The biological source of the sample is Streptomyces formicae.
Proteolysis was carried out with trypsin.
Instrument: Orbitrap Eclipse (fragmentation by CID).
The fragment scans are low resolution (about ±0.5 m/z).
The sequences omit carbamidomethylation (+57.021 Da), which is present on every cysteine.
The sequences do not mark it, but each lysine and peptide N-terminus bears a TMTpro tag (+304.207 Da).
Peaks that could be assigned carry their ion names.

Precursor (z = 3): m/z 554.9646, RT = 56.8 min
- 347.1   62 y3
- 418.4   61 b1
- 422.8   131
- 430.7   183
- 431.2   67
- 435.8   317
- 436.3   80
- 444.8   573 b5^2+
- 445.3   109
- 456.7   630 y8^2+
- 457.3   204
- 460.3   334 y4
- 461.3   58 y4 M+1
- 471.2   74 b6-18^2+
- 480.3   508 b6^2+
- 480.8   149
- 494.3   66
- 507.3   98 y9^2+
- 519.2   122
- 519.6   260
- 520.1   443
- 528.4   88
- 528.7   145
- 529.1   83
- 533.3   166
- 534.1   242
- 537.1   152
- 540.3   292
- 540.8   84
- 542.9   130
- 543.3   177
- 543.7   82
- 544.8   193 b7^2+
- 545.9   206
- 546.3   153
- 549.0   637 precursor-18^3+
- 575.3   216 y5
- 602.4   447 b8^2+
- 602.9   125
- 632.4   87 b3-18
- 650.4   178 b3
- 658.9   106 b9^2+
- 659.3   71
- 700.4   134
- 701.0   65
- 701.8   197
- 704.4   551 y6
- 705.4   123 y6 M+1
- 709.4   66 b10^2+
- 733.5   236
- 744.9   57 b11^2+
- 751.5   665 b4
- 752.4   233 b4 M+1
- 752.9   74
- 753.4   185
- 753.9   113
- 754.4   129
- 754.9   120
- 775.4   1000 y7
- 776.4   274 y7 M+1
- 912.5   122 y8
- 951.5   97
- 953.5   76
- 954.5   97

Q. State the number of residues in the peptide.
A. The peptide has 12 residues.

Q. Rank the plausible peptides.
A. IMTTHAEDLTAR (very high)

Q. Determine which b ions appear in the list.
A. b1, b3, b4, b5, b6, b7, b8, b9, b10 and b11.

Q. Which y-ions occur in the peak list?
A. y3, y4, y5, y6, y7, y8 and y9.

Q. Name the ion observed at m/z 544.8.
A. m/z 544.8: b7^2+, the first 7 residues (IMTTHAE), charge 2+.